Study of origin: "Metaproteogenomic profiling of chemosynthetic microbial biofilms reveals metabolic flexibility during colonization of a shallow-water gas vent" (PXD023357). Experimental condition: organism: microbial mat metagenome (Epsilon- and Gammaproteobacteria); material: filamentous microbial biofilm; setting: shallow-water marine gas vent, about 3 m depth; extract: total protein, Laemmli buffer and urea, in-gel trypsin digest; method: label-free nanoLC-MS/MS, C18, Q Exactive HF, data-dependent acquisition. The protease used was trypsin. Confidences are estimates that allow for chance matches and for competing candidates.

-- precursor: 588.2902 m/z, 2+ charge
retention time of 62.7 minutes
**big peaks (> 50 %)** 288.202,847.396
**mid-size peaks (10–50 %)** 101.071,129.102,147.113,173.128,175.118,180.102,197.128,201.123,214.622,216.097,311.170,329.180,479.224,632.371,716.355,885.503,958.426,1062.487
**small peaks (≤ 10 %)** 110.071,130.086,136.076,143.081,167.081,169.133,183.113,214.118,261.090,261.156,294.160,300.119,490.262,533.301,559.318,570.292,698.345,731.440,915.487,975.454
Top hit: LSQMEPSDLR (confidence 0.99)
Modifications: none
Theoretical neutral mass: 1174.5652 Da
Bonds covered: 8 of 9
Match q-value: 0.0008
Neutral mass: 1174.566 Da
Residues whose order the peaks leave open: S7-D8
Fragment ions:
101.07  immonium Q
173.13  a2
175.12  y1
183.11  b2-H2O
201.12  b2
216.10  internal SQ
261.09  internal ME
288.20  y2
294.16  y5^2
300.12  internal PSD
311.17  b3-H2O
329.18  b3
479.22  y8-H2O^2
490.26  y4
570.29  y5-NH3
698.35  y6-H2O
716.36  y6
847.40  y7
958.43  y8-NH3
975.45  y8
1062.49  y9